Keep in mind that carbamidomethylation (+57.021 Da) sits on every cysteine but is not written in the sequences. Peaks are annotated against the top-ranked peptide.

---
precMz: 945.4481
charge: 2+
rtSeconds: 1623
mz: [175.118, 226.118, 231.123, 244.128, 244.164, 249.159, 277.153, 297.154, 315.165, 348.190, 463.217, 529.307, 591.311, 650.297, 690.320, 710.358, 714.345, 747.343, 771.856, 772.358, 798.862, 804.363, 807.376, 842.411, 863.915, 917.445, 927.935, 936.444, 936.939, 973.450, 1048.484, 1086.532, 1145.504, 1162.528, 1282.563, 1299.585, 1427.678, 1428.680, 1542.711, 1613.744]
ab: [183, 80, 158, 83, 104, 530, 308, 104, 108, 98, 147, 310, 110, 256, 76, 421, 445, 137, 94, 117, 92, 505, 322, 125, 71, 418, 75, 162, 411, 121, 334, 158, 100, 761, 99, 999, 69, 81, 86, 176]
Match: unknown

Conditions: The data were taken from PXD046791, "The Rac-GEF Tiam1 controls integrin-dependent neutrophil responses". The sample is from Mus musculus. Sample conditions: material: neutrophils; treatment: fMLP; bait GST-Rac1-G15A; extract: GST-Rac1-G15A pull-down, high-pH reversed-phase fractions. Peptides were generated by digestion with trypsin. Instrument used: Orbitrap Fusion Lumos. Fragmentation used: HCD.